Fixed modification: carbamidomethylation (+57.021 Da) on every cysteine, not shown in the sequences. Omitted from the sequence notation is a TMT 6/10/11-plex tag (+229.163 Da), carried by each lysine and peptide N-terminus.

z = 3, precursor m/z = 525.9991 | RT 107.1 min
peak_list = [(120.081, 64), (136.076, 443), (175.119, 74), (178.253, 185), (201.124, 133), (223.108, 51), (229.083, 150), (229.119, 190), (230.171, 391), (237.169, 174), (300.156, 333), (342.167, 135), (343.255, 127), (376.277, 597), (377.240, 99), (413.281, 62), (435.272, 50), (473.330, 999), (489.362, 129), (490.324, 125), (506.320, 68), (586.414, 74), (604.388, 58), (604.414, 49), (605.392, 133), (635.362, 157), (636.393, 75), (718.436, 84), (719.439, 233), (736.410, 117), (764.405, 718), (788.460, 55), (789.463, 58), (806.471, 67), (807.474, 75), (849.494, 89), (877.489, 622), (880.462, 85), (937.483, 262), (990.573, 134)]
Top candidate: IYEELIIPK
Assignment confidence: high
Molecular formula: C70[13C]8H128N12[15N]2O19; Monoisotopic mass: 1574.9689 Da; Precursor error: +4.1 ppm; Explained intensity: 61%; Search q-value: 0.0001; From protein: Riboflavin biosynthesis protein (Dhaf_3672, B8FR02); Protein positions: 210-218; Taxon: Desulfitobacterium hafniense; Order not shown by the fragments: none
Annotation:
* 136.076 = imm(Y)
* 230.171 = cleaved tag
* 237.169 = y2++
* 343.255 = b1
* 376.277 = y1
* 473.330 = y2
* 506.320 = b2
* 586.414 = y3
* 635.362 = b3
* 736.410 = a4
* 764.405 = b4
* 849.494 = a5
* 877.489 = b5
* 990.573 = b6

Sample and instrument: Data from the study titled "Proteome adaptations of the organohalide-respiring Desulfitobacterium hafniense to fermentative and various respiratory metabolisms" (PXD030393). The biological source of the sample is Desulfitobacterium hafniense DCB-2. Experimental condition: strain: DCB-2; material: cells; extract: OFF-Gel peptide fraction; fraction: 01. The digestion used trypsin. Fragmentation by HCD; spectra measured on Orbitrap Fusion Lumos.